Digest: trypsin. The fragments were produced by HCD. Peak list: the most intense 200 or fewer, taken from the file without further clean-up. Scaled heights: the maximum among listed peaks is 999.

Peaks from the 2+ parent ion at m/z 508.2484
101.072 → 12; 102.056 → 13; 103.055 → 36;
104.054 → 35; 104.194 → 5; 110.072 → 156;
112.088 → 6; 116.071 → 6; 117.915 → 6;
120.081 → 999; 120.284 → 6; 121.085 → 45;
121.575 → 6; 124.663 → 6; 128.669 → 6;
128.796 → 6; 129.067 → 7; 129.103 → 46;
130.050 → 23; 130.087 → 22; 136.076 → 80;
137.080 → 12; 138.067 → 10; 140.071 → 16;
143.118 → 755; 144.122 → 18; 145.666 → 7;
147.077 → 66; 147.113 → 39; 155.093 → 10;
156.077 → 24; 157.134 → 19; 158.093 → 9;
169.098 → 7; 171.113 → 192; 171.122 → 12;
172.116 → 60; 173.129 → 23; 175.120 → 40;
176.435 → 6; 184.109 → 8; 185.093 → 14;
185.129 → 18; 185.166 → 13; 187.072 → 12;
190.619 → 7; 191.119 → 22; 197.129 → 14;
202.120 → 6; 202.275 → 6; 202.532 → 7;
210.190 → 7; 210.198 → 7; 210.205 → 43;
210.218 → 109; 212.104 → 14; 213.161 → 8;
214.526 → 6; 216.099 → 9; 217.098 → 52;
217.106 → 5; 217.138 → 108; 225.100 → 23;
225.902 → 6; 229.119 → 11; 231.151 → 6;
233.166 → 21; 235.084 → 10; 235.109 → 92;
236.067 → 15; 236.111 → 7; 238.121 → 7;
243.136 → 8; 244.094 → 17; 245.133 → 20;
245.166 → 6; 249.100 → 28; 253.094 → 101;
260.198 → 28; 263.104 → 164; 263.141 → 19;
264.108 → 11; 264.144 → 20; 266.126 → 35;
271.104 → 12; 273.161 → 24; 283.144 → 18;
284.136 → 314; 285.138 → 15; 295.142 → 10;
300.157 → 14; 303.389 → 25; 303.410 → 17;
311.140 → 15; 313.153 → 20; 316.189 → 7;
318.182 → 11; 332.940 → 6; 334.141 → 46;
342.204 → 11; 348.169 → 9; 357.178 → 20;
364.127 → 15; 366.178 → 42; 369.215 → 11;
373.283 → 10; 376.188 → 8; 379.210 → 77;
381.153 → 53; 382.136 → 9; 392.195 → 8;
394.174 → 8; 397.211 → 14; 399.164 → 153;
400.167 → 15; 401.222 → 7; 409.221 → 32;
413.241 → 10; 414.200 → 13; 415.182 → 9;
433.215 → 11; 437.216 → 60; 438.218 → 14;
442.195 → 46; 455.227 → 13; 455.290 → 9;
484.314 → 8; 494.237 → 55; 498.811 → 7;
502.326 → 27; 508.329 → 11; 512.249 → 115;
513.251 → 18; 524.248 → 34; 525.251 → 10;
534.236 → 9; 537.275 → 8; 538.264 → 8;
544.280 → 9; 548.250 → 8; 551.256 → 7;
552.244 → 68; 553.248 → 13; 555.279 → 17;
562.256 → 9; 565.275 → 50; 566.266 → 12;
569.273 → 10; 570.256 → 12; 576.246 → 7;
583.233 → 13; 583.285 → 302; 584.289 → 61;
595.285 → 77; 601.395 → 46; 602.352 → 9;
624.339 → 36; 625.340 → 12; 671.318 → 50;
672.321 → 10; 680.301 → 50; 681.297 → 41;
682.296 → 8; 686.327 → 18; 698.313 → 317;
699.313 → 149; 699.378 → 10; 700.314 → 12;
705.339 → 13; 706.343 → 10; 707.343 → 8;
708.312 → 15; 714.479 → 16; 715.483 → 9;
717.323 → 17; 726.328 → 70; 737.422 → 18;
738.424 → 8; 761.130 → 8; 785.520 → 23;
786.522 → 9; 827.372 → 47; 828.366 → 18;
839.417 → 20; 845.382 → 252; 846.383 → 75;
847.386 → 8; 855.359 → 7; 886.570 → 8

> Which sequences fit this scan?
{"GLFDALDHQ": "99%"}

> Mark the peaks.
y1 (147.077), y2 (284.136), y3 (399.164), y4 (512.249), y5 (583.285), y6 (698.313), y7 (845.382), b2 (171.113), b3 (318.182), y1-H2O (129.067), y1-NH3 (130.050), y2-H2O (266.126), y3-H2O (381.153), y3-NH3 (382.136), y4-H2O (494.237), y5-H2O (565.275), y5-H2O^2 (283.144), y6-H2O (680.301), y7-H2O (827.372), a2 (143.118), AL-CO internal (157.134), AL internal (185.129), DA internal (187.072), DH-CO internal (225.100), LD internal (229.119), FD-CO internal (235.109), DH internal (253.094), FD internal (263.104), DAL internal (300.157), FDA internal (334.141), LDH internal (366.178), LFD internal (376.188), DALD internal (415.182), ALDH internal (437.216), immonium Q (101.072), immonium H (110.072), immonium F (120.081), immonium F 13C (121.085), a2 13C (144.122), b2 13C (172.116), FD-CO internal 13C (236.111), FD internal 13C (264.108), y2 13C (285.138), y3 13C (400.167), ALDH internal 13C (438.218), y4 13C (513.251), y5 13C (584.289), y6 13C (699.313), y6 13C2 (700.314), y7 13C (846.383), y7 13C2 (847.386)

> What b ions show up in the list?
b2 and b3.

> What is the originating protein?
Cytochrome c1, heme protein, mitochondrial (Cyt-c1, Q9VRL0), residues 81 to 89.